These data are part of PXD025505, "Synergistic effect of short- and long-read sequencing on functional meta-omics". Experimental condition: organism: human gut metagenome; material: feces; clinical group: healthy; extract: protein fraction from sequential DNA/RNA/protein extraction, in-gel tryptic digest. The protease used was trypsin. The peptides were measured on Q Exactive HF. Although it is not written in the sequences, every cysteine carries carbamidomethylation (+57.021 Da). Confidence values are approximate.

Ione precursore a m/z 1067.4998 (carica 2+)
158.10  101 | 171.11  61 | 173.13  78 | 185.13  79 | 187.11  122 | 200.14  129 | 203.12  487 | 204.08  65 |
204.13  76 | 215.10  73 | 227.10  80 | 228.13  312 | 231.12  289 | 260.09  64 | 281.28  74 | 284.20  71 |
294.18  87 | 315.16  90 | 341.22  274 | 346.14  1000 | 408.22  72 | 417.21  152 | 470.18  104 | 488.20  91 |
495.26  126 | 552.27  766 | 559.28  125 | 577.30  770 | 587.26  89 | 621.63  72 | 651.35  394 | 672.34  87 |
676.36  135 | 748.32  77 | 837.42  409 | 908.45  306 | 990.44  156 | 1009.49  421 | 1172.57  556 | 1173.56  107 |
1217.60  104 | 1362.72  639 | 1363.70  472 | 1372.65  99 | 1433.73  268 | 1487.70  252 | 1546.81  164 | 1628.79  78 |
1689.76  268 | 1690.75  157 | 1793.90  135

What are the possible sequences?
{"MVDVSDDSLYTAWVGSNFK": "90%"}

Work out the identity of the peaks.
VS internal 187.11 | a2 203.12 | VD internal 215.10 | b2 231.12 | y2 294.18 | b3 346.14 | y3 408.22 | y4 495.26 | y5 552.27 | y6 651.35 | y7 837.42 | y8 908.45 | y9 1009.49 | y10 1172.57 | y13 1487.70 | y15 1689.76

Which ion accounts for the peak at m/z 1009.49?
m/z 1009.49 is labelled y9, which refers to the last 9 residues (TAWVGSNFK), charge 1+.

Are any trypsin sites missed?
None were missed.

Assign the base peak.
That's b3 at m/z 346.14, in other words the first 3 residues (MVD), charge 1+.

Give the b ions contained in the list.
b2 and b3.